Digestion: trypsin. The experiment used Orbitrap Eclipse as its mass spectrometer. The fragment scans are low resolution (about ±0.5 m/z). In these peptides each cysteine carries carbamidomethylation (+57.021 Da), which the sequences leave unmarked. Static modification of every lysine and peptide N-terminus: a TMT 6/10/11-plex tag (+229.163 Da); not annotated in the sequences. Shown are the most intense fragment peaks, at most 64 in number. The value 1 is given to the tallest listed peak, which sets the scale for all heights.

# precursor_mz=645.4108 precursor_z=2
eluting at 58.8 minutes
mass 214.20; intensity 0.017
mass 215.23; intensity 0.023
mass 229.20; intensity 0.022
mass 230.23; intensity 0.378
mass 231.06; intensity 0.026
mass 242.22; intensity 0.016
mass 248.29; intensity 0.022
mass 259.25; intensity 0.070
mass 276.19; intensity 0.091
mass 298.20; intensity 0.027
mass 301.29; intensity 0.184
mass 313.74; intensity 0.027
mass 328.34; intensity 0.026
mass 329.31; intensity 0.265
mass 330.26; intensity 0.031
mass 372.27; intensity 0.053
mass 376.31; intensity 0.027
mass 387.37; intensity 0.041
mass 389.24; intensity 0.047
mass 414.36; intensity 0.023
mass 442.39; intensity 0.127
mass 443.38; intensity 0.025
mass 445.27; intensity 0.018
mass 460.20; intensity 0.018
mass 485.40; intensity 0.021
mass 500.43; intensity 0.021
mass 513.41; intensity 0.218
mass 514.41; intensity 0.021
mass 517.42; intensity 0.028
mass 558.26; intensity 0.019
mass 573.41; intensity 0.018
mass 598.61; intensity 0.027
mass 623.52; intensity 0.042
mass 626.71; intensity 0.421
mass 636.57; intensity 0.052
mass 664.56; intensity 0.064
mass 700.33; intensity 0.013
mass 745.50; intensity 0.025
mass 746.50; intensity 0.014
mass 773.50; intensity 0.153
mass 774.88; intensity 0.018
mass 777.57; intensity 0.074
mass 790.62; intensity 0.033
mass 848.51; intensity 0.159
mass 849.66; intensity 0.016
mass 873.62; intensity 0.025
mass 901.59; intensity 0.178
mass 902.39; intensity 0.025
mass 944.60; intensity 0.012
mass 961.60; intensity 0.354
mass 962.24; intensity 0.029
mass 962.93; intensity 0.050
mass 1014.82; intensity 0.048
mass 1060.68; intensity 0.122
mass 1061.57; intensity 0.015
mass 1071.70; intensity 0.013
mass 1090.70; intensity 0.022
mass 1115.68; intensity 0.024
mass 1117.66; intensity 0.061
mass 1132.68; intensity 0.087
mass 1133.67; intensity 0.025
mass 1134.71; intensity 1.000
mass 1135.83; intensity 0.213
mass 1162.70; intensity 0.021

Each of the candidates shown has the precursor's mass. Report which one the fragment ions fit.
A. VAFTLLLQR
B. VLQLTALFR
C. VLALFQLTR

It's C: VLALFQLTR. Matched b and y ions per candidate: 4 for A, 5 for B and 16 for C.

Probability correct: 99%
Ion assignments:
y2	276.19
y4	517.42
y5	664.56
y6	777.57
y7	848.51
y8	961.60
b1	329.31
b2	442.39
b3	513.41
b5	773.50
b6	901.59
b7	1014.82
b8	1115.68
y3-NH3	372.27
a1	301.29
a2	414.36
a3	485.40
a6	873.62
precursor-H2O++	636.57
b2 iso1	443.38
b3 iso1	514.41
y7 iso1	849.66
b6 iso1	902.39